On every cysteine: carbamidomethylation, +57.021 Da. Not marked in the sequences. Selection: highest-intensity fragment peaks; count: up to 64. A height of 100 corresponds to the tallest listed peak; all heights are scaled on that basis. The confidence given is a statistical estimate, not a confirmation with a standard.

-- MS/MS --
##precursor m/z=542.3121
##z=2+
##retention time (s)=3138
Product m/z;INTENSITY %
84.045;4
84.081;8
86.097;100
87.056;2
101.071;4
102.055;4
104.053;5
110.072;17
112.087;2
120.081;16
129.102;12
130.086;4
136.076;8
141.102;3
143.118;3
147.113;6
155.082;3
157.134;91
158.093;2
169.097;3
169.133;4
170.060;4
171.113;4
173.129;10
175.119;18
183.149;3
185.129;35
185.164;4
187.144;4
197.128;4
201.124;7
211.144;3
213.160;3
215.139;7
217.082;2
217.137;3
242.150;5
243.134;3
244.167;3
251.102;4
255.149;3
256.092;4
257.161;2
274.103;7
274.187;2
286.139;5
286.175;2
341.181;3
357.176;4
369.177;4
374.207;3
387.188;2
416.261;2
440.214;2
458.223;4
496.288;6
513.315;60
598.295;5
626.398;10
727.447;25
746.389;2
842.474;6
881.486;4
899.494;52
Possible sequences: {"ALGDTLPAGLR": "confident, 99%"}
Calculated mass: 1082.6084 Da; Explained intensity: 75%; Bond coverage: 7 of 10; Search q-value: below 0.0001
Ion assignments: 86.097 immonium L/I, 112.087 immonium R-NH3, 141.102 int. PA-CO, 143.118 int. LG-CO, 157.134 a2, 158.093 y1-NH3, 169.097 int. PA, 171.113 int. LG, 175.119 y1, 183.149 int. LP-CO, 185.129 b2, 187.144 int. TL-CO, 197.128 int. TL-H2O, 211.144 int. LP, 215.139 int. TL, 217.082 int. DT, 242.150 b3, 256.092 int. GDT-H2O, 257.161 y5 2+, 274.103 int. GDT, 286.139 int. LGD, 357.176 b4, 387.188 int. LGDT, 416.261 y4, 440.214 b5-H2O, 458.223 b5, 496.288 y5-NH3, 513.315 y5, 626.398 y6, 727.447 y7, 842.474 y8, 881.486 y9-H2O, 899.494 y9

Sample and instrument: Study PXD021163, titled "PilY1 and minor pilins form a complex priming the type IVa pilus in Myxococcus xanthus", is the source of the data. The sample was sourced from Myxococcus xanthus DK 1622. Proteolytic enzyme: trypsin. Tandem mass spectra were obtained on Q Exactive.